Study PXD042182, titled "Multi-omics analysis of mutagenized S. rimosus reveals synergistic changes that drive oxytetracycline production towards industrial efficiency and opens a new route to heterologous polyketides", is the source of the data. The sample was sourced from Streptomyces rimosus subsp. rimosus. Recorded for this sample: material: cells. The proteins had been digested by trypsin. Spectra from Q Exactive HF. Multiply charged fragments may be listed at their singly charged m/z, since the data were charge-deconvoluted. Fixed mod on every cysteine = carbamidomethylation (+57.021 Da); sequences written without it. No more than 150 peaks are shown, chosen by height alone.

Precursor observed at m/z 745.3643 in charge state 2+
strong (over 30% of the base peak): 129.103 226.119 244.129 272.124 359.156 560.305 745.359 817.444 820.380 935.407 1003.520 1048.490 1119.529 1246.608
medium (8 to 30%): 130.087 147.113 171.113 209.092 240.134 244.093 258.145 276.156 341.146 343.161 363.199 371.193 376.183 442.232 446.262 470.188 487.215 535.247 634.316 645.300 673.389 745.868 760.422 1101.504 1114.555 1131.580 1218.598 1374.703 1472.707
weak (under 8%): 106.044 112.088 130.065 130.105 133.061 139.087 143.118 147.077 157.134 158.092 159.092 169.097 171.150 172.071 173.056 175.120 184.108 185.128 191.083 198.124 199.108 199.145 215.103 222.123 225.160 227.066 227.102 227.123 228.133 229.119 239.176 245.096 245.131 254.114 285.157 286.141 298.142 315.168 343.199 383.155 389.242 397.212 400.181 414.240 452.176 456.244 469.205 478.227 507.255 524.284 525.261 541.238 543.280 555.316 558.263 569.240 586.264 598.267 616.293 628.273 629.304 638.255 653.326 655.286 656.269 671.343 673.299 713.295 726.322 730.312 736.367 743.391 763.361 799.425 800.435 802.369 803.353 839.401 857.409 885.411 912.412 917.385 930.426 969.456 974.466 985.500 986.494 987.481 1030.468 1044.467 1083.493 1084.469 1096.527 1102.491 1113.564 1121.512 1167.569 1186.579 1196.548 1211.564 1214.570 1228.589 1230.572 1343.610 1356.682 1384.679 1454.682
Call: DKDQWGSINGLEK (0.99)
Modifications: none; Elemental formula: C64H100N18O23; Calculated mass: 1488.7209 Da; Intensity explained: 49%; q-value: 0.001; Species: Streptomyces rimosus; Neutral mass: 1488.714 Da; Order not fixed by the main ion series: none
Peak annotations: 817.444: y8, 129.103: y1-H2O, 1003.520: y9, 1246.608: y11, 226.119: b2-H2O, 359.156: b3, 244.129: b2, 560.305: y5, 1114.555: y10-NH3, 258.145: y2-H2O, 147.113: y1, 446.262: y4, 276.156: y2, 760.422: y7, 1131.580: y10, 244.093: int. DQ, 341.146: b3-H2O, 1101.504: b10, 1374.703: y12, 645.300: a5, 487.215: b4, 130.087: y1-NH3, 470.188: b4-NH3, 171.113: int. GL, 673.389: y6, 315.168: int. SIN, 656.269: b5-NH3, 227.102: b2-NH3, 673.299: b5, 986.494: y9-NH3, 469.205: b4-H2O, 1228.589: y11-H2O, 736.367: prec-H2O^2, 159.092: immonium W, 543.280: y5-NH3, 912.412: b8-H2O, 285.157: int. ING, 143.118: int. GL-CO, 389.242: y3, 1343.610: b12, 1214.570: b11, 655.286: b5-H2O, 985.500: y9-H2O, 930.426: b8, 730.312: b6, 1113.564: y10-H2O, 1044.467: b9, 1356.682: y12-H2O, 130.105: y1-H2O isotope, 799.425: y8-H2O, 228.133: int. IN, 245.131: b2 isotope, 172.071: int. NG, 1084.469: b10-NH3, 558.263: int. KDQW, 227.123: b2-H2O isotope, 245.096: int. DQ isotope, 713.295: b6-NH3, 1083.493: b10-H2O, 743.391: y7-NH3, 1186.579: a11